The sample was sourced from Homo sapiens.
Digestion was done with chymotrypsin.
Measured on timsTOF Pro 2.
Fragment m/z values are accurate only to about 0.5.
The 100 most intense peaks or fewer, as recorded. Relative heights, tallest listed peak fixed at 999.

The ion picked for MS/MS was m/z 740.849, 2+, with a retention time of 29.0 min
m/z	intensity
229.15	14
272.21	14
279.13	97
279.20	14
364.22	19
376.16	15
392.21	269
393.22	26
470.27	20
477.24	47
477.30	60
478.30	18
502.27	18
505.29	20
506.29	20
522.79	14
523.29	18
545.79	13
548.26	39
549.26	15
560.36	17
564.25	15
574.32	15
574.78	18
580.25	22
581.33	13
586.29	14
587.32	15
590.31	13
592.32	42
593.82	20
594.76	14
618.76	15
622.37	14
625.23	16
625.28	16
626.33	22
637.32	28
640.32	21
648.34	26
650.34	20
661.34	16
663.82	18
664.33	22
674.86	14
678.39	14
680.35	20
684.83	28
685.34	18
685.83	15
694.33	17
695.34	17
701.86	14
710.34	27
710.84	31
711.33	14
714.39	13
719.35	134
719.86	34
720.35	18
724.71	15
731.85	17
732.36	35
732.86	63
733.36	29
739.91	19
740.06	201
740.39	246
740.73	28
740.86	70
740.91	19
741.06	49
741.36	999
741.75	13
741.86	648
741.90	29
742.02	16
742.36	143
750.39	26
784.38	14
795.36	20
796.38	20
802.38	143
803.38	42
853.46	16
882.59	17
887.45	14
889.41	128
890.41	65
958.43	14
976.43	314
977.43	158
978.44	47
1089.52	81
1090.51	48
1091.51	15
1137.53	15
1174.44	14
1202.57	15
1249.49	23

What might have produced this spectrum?
YDLISSPDIHGTY (0.99)

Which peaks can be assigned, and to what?
477.24: y4
590.31: y5
802.38: y7
889.41: y8
976.43: y9
1089.52: y10
1202.57: y11
279.13: b2
392.21: b3
505.29: b4
592.32: b5
784.38: y7-H2O
958.43: y9-H2O
574.32: b5-H2O
661.34: b6-H2O
364.22: a3
564.25: a5
393.22: b3 13C
803.38: y7 13C
890.41: y8 13C
977.43: y9 13C
1090.51: y10 13C